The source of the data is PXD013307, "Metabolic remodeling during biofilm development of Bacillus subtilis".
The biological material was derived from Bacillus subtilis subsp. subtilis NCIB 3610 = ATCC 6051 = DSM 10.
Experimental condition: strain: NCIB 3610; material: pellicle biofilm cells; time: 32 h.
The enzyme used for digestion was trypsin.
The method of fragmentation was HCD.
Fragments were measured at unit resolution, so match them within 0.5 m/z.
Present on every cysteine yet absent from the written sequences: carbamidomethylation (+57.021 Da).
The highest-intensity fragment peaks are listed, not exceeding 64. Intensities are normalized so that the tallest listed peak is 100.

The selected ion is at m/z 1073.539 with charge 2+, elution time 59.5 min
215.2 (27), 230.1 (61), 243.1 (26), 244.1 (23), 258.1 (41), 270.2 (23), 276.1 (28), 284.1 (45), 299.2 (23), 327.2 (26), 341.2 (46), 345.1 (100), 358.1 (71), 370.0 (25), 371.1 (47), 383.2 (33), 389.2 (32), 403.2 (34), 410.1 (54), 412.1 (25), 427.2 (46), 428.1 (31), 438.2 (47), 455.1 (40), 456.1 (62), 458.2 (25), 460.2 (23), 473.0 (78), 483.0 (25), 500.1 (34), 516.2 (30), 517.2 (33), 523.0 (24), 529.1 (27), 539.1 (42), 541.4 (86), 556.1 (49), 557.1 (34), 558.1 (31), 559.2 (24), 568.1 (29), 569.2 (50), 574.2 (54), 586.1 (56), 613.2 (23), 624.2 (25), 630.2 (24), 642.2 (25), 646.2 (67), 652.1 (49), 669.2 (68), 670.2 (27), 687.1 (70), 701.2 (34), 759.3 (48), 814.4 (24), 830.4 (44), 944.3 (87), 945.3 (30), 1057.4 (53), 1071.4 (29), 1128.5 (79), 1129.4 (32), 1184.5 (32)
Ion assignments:
ion	m/z
b3	243.1
y2	276.1
b4	358.1
y3	389.2
b5	473.0
y4	517.2
b6-H2O	568.1
b6	586.1
y5	646.2
b7-H2O	669.2
b7	687.1
y6	759.3
y7	830.4
y8	944.3
y8 iso1	945.3
y9	1057.4
y10	1128.5
y10 iso1	1129.4
Peptide candidates:
1) GANDDITPAYALNALEQIEK | 0.99
PTMs: none
Chemical formula: C93H148N24O34
Share of listed intensity explained: 35%
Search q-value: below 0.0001
Taxon: Bacillus subtilis
Measured neutral mass: 2145.063 Da